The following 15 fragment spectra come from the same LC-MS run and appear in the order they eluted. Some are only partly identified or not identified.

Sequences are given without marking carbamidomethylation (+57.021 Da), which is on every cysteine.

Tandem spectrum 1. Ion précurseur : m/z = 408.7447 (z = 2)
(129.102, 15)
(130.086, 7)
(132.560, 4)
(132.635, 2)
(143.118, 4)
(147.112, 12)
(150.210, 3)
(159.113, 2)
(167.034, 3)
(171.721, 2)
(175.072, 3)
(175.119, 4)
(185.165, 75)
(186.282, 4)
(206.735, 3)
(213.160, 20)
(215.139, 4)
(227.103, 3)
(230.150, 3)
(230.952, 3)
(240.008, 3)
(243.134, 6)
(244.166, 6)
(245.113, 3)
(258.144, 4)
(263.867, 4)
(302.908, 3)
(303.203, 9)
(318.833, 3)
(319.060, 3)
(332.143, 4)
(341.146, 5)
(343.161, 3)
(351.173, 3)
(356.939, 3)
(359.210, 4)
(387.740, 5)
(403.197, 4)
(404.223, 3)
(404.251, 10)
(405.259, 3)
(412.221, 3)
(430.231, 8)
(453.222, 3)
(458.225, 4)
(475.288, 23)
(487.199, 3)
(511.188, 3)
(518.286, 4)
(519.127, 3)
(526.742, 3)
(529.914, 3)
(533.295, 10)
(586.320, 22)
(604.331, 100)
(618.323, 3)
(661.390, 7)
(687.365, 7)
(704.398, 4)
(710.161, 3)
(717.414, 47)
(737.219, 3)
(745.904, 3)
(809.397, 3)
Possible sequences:
1. VLEATGVK	0.98
Formula: C36H65N9O12 | Monoisotopic mass: 815.4753 Da | Precursor error: -0.5 ppm | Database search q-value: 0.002 | Measured neutral mass: 815.475 Da
Fragment ions:
147.112 → y1
303.203 → y3
404.251 → y4
475.288 → y5
604.331 → y6
717.414 → y7
359.210 → y7++
213.160 → b2
129.102 → y1-H2O
130.086 → y1-NH3
586.320 → y6-H2O
185.165 → a2
215.139 → internal LE-CO
243.134 → internal LE
258.144 → internal TGV

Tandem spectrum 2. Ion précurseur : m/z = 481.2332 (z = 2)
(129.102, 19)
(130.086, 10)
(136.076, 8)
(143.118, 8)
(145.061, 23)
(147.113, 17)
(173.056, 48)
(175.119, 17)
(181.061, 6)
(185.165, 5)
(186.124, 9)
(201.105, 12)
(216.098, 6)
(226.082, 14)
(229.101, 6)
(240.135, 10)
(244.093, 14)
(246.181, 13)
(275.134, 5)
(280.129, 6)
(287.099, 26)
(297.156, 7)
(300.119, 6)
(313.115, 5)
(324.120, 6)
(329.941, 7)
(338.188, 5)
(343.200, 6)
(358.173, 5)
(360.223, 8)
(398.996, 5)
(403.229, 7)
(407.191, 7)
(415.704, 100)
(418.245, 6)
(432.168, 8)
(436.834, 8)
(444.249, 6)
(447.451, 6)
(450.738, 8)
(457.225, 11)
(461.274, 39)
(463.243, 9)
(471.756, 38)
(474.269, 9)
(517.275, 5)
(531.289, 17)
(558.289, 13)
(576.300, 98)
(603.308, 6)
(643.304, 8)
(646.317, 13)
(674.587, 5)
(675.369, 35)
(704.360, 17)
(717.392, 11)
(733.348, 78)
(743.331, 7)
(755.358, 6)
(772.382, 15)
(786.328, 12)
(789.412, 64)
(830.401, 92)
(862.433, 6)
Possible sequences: unidentified
Measured neutral mass: 960.452 Da

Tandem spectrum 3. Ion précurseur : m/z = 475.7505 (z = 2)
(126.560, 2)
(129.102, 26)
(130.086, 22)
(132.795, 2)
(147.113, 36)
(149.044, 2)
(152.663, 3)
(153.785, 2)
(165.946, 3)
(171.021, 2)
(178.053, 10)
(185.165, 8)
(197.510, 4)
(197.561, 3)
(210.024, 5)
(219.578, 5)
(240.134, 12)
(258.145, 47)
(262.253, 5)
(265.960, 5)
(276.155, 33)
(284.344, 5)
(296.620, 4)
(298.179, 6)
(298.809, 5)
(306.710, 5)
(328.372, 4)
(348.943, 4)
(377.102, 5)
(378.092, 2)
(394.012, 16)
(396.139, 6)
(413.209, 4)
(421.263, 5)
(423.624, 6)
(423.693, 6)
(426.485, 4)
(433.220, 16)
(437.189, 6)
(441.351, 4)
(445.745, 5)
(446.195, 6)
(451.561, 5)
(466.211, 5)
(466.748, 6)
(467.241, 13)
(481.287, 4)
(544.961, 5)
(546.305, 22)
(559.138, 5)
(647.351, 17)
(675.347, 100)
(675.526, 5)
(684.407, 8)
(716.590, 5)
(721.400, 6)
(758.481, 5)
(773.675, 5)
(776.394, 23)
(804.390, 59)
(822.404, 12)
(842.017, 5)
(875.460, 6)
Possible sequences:
1. RFEIEEK	0.55
Measured neutral mass: 949.486 Da
Fragment ions:
147.113 → y1
276.155 → y2
433.220 → b3
546.305 → b4
675.347 → b5
804.390 → b6
129.102 → y1-H2O
130.086 → y1-NH3
258.145 → y2-H2O
647.351 → a5
776.394 → a6
466.748 → precursor-H2O++
467.241 → precursor-NH3++

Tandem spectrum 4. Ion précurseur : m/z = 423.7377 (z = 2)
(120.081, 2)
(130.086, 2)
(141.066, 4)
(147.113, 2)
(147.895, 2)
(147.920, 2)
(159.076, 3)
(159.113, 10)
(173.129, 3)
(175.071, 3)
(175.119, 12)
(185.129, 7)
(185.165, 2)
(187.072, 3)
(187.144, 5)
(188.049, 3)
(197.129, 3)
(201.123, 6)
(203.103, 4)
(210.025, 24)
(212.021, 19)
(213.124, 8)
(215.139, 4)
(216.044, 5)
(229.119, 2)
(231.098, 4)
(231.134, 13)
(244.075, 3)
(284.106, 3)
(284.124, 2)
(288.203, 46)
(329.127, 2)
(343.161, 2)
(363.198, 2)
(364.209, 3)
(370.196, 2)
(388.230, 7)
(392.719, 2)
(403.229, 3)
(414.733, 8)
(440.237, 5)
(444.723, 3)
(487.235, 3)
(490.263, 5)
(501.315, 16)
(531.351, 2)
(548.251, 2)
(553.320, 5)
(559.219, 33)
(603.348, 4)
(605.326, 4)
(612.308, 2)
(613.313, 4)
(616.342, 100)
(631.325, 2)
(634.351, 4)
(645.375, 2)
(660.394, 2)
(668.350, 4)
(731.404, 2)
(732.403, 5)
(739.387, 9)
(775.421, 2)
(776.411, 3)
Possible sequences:
1. KDISDIR	0.75
Measured neutral mass: 845.461 Da
Fragment ions:
175.119 → y1
288.203 → y2
403.229 → y3
490.263 → y4
603.348 → y5
414.733 → precursor-H2O++

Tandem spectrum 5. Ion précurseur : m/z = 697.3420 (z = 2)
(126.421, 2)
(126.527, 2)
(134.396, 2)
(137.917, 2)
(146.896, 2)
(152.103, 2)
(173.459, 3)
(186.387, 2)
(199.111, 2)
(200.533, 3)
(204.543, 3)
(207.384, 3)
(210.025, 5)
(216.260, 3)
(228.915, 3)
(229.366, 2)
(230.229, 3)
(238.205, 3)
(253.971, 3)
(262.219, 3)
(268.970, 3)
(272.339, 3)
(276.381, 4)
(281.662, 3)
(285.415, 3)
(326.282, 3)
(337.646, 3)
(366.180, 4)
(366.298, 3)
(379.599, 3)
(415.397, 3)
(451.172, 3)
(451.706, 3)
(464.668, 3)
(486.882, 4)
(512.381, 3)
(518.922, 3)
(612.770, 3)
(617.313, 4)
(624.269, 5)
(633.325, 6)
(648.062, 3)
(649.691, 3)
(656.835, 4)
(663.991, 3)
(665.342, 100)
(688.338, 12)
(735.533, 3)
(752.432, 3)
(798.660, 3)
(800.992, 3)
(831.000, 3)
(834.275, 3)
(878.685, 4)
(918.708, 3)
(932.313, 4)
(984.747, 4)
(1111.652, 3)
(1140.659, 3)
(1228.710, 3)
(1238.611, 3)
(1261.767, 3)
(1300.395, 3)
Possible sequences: no confident match
Measured neutral mass: 1392.669 Da

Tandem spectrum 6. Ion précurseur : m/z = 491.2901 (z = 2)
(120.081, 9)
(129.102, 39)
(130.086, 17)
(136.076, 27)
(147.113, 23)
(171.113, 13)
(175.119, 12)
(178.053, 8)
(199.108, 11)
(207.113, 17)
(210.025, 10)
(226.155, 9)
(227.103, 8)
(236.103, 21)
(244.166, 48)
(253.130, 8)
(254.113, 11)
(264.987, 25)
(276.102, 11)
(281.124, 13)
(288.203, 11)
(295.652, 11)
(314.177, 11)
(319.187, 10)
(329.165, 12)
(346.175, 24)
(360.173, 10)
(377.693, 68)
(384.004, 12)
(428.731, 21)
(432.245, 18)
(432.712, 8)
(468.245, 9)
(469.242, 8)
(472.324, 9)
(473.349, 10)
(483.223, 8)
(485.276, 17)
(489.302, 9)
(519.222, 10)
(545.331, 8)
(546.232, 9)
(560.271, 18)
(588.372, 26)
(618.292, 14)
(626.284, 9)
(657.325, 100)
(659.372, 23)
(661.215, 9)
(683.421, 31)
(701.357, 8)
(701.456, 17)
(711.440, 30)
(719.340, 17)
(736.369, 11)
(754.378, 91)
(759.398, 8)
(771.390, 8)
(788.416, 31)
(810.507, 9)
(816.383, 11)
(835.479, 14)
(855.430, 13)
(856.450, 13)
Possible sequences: unidentified
Measured neutral mass: 980.566 Da
Some peaks fit a peptide that may have been co-isolated: LKENPTENISTPK [z=3] - y1 147.113, y2 244.166, y4 432.245, b4 485.276, y5 545.331, y6 659.372, y7 788.416

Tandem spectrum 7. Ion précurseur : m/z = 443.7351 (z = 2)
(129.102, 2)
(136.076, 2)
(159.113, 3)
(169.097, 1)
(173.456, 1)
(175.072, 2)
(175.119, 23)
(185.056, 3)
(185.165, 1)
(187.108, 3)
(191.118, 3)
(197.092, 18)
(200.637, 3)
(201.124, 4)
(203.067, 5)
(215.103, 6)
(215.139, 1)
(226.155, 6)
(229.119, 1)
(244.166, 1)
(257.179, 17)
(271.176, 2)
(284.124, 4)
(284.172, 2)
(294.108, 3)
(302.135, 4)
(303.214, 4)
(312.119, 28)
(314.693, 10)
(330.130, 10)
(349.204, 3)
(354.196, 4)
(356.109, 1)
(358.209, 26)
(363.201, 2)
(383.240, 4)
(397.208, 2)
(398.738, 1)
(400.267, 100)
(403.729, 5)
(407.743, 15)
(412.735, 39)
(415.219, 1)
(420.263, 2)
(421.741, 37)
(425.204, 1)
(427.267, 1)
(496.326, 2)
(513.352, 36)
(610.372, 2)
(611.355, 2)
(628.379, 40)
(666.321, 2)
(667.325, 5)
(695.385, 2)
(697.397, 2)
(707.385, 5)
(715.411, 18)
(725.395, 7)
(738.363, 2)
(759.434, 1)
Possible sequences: unknown
Measured neutral mass: 885.456 Da

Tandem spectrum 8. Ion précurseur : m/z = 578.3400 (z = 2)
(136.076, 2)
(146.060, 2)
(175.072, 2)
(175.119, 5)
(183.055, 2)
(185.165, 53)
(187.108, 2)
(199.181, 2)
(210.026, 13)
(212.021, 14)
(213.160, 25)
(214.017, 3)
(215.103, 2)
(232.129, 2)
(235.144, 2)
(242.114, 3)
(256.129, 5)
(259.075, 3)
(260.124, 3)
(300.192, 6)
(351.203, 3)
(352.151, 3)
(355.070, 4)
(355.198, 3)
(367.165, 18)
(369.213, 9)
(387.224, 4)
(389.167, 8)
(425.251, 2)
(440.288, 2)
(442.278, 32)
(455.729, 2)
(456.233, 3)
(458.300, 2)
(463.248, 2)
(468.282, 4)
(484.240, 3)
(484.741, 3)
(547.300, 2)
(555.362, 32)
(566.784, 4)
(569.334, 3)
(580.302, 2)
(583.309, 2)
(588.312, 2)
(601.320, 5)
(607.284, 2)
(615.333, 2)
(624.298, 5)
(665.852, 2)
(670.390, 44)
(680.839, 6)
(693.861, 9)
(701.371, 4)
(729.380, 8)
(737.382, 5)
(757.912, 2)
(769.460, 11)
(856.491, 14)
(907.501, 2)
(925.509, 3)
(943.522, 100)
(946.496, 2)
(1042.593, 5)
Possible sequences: no peptide assigned
Measured neutral mass: 1154.665 Da

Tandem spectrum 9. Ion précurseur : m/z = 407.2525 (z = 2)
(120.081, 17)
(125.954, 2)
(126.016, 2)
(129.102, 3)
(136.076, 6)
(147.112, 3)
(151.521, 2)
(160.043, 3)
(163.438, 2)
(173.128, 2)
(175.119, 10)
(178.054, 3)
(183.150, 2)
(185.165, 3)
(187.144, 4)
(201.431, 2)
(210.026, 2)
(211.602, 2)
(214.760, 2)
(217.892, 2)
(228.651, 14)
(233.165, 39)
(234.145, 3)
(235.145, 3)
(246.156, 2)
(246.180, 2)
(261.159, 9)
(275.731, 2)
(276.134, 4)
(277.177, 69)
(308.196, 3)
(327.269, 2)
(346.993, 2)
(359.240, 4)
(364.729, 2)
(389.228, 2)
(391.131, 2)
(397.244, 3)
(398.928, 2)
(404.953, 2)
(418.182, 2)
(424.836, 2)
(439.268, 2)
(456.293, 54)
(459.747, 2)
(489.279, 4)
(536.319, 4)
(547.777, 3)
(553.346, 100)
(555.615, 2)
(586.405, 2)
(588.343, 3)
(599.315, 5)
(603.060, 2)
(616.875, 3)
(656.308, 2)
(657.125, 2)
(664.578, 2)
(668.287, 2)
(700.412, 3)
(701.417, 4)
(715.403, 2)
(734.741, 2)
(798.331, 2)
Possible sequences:
1. IFPPLAR	0.95
Formula: C40H64N10O8 | Monoisotopic mass: 812.4909 Da | Precursor error: -0.5 ppm | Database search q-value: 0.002 | Measured neutral mass: 812.490 Da
Fragment ions:
175.119 → y1
246.156 → y2
359.240 → y3
456.293 → y4
228.651 → y4++
553.346 → y5
277.177 → y5++
700.412 → y6
261.159 → b2
439.268 → y4-NH3
536.319 → y5-NH3
233.165 → a2
308.196 → internal PPL
120.081 → imm(F)

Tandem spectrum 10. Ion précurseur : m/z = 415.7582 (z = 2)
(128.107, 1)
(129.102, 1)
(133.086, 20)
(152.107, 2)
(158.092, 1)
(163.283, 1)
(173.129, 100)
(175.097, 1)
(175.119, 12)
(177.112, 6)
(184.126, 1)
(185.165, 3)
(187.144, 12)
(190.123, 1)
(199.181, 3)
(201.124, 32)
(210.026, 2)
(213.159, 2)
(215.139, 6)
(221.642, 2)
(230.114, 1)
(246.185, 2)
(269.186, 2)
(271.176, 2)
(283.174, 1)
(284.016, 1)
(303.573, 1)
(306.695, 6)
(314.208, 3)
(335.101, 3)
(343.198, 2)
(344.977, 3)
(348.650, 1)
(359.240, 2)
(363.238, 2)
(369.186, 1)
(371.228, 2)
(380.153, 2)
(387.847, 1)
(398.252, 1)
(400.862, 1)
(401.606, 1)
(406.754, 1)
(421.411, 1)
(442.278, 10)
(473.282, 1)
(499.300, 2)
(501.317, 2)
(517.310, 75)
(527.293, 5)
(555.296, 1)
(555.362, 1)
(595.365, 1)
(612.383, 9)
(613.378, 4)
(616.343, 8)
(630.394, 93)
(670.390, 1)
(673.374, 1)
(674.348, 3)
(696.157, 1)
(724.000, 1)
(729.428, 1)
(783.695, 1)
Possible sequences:
1. SLLTGALR	0.60
Measured neutral mass: 829.502 Da
Fragment ions:
175.119 → y1
359.240 → y3
517.310 → y5
630.394 → y6
201.124 → b2
314.208 → b3
158.092 → y1-NH3
271.176 → y2-NH3
398.252 → y4-H2O
499.300 → y5-H2O
612.383 → y6-H2O
306.695 → y6-H2O++
363.238 → y7-H2O++
173.129 → a2
406.754 → precursor-H2O++
187.144 → internal LT-CO
215.139 → internal LT
230.114 → internal TGA
343.198 → internal LTGA

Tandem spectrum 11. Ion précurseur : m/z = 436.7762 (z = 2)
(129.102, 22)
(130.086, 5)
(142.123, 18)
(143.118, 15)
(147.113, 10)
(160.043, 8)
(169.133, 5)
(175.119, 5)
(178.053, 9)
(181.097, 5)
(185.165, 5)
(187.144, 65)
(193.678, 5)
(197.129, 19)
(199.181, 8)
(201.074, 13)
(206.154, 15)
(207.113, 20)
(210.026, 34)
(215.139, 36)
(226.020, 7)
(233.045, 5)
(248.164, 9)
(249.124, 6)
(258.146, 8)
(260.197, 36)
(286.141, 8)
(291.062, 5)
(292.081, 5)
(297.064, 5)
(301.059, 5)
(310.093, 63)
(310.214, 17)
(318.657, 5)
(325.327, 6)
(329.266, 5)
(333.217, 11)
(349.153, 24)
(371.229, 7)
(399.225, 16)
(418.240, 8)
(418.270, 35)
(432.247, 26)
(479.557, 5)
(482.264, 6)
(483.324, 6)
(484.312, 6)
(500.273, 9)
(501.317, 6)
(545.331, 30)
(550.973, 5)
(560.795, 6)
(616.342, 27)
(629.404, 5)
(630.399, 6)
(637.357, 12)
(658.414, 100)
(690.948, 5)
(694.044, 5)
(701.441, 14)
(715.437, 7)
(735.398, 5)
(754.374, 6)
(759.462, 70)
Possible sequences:
1. ITLIGDIK	0.98
Formula: C40H73N9O12 | Monoisotopic mass: 871.5379 Da | Precursor error: -0.0 ppm | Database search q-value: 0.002 | Measured neutral mass: 871.538 Da
Fragment ions:
147.113 → y1
260.197 → y2
432.247 → y4
545.331 → y5
658.414 → y6
759.462 → y7
215.139 → b2
129.102 → y1-H2O
130.086 → y1-NH3
371.229 → y7-H2O++
197.129 → b2-H2O
310.214 → b3-H2O
187.144 → a2
286.141 → internal IGD
399.225 → internal LIGD

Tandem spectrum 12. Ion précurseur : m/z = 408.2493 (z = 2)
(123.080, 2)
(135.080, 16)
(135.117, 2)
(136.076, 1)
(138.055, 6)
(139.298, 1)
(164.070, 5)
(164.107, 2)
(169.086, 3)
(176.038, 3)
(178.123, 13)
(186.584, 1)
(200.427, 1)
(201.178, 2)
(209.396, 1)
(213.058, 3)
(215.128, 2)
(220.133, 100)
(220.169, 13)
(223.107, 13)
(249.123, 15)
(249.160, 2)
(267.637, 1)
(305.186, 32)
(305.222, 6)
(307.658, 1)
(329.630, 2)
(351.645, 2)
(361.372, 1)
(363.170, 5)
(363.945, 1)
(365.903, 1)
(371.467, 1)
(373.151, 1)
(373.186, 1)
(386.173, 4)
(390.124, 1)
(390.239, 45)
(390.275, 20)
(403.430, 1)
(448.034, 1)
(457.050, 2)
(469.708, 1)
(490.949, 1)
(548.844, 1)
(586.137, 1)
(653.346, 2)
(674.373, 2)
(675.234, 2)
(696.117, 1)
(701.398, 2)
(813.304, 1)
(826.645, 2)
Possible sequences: no peptide assigned
Measured neutral mass: 814.484 Da

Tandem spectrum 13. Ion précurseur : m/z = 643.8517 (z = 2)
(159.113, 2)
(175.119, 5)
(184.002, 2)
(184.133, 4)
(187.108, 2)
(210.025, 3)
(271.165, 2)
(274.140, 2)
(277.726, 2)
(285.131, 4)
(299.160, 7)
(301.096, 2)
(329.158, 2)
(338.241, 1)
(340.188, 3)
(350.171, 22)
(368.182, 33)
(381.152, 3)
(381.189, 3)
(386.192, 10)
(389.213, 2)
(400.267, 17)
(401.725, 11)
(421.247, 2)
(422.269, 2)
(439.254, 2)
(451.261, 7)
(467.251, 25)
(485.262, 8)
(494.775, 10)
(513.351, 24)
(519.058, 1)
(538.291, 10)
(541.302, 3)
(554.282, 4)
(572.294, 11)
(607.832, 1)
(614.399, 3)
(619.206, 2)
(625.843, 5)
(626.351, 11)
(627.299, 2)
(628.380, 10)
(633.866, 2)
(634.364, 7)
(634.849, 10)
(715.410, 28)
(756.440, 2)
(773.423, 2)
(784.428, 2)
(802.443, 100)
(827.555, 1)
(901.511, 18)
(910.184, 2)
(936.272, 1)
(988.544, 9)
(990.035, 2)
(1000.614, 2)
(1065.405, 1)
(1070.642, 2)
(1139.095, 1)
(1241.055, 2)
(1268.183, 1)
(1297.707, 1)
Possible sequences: no confident match
Measured neutral mass: 1285.689 Da

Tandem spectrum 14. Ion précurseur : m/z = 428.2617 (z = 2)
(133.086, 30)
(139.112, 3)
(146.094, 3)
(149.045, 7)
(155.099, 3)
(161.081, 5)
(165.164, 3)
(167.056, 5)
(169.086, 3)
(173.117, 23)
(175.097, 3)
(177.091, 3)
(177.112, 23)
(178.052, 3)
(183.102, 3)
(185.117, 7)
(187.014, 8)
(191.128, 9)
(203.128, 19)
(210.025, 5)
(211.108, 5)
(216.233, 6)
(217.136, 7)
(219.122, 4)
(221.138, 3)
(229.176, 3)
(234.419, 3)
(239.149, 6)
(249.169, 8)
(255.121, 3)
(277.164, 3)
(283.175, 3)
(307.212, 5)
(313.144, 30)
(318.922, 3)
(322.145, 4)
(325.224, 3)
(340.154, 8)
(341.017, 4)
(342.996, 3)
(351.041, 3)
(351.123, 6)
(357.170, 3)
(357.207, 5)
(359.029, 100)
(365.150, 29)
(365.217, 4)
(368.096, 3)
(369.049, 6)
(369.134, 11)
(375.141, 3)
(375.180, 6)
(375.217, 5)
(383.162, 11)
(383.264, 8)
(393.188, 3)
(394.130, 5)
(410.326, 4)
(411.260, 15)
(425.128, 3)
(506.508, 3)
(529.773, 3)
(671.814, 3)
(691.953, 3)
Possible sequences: unidentified
Measured neutral mass: 854.509 Da

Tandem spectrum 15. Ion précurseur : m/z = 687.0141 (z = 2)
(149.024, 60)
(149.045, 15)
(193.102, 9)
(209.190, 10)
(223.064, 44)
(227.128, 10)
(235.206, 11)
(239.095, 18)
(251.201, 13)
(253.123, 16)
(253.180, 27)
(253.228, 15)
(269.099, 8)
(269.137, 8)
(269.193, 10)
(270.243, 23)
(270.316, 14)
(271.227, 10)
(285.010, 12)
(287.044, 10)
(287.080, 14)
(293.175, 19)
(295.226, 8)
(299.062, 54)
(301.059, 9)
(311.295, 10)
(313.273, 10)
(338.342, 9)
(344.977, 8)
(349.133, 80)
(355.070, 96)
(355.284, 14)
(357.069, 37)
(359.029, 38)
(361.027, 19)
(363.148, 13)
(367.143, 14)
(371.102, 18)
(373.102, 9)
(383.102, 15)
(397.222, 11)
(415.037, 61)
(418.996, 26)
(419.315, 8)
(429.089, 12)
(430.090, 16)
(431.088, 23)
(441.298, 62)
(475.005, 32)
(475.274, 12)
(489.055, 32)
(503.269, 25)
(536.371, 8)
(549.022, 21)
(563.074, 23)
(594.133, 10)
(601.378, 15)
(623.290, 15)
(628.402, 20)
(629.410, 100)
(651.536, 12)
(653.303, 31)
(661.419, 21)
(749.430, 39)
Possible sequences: none found
Measured neutral mass: 1372.014 Da

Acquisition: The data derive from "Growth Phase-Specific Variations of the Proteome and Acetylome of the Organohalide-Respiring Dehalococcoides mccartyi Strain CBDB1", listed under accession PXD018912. Source species: Dehalococcoides mccartyi CBDB1. Urea lysis with freeze/thaw and sonication, DTT/IAA, trypsin digestion, C18 desalting; acetyl-lysine peptides enriched with PTMScan antibody beads; nanoLC C18 100 min gradient, Orbitrap Fusion or Q Exactive HF, HCD data-dependent acquisition. Conditions of this sample: strain: CBDB1; material: cells; medium: carbonate-buffered synthetic medium with acetate, hydrogen and 1,2,3-trichlorobenzene. The peptides come from proteins digested with trypsin.